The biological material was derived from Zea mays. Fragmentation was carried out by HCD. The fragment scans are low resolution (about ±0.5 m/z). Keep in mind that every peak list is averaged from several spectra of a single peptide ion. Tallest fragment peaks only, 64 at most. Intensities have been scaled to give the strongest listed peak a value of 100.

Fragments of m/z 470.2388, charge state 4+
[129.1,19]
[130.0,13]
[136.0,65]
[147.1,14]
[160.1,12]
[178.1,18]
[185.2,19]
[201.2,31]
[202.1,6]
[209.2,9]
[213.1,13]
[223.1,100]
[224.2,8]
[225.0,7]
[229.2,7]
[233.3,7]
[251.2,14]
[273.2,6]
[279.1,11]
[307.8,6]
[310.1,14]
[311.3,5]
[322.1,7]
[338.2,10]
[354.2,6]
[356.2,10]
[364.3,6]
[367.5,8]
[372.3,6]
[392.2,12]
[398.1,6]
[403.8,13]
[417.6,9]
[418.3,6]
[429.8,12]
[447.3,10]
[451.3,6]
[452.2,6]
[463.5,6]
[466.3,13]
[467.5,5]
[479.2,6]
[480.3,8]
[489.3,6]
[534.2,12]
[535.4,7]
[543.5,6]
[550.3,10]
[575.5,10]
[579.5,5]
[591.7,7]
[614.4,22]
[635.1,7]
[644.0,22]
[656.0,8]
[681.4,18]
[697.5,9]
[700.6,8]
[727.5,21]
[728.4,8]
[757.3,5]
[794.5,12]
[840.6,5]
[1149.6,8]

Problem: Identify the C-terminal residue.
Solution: K = lysine.

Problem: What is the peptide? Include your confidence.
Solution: SYDLLHAFHLFSHYK - secure

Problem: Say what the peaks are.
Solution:
y1-18: 129.1
Imm-Y: 136.0
y1: 147.1
a2: 223.1
b2: 251.2
y2: 310.1
a3: 338.2
y10^3+: 429.8
y3: 447.3
y7^2+: 466.3
b4: 479.2
y4: 534.2
y9^2+: 575.5
y10^2+: 644.0
y5: 681.4
y11^2+: 700.6
y12^2+: 757.3
y6: 794.5
y9: 1149.6

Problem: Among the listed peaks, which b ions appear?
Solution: b2 and b4.

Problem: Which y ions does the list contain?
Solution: y1, y2, y3, y4, y5, y6, y7, y9, y10, y11 and y12.

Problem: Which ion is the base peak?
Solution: The peak at m/z 223.1 comes from a2, that is, the first 2 residues (SY), charge 1+, minus CO.

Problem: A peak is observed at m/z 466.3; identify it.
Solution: At m/z 466.3: y7^2+, corresponding to the last 7 residues (HLFSHYK), charge 2+.